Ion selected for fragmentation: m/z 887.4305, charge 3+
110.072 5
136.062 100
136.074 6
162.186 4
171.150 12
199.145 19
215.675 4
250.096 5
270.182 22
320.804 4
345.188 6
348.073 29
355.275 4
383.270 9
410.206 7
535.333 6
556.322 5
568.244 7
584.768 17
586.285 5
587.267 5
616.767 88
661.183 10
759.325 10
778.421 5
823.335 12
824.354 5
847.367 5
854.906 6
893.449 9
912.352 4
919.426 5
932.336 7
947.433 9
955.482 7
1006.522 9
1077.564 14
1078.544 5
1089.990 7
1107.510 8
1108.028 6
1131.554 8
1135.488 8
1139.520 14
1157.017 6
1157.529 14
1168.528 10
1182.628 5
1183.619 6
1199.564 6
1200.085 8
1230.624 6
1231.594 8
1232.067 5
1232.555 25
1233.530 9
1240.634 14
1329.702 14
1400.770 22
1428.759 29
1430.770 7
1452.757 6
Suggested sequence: VVAIVESTMRDQVPPNTPSDDM[+15.9949]SR, 90%
Mods: oxidation on M22 | Elemental formula: C109H182N32O41S2 | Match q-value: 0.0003 | Protein match: Acetyl-CoA hydrolase (ACH1, P32316) | Neutral mass: 2659.270 Da | Residues the ladder does not order: E6-Q12, P15-T17, P18-M22, S23-R24
Explained peaks:
  171.15 a2
  199.15 b2
  270.18 b3
  355.28 a4
  383.27 b4
  410.21 internal-PPNT
  568.24 y10^2
  584.77 y11-64^2
  616.77 y11^2
  823.34 y7
  1089.99 y19^2
  1135.49 y10
  1139.52 y20^2
  1183.62 b11-18
  1200.09 b22^2
  1231.59 y22^2
  1232.56 y11
  1329.70 b12
  1400.77 a13
  1428.76 b13

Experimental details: Taxon: Saccharomyces cerevisiae. Recorded for this sample: material: mitochondria; genotype: fmp40 deletion; method: Orbitrap Exploris 480, DDA positive mode. The digesting enzyme was trypsin. Fragmented by HCD.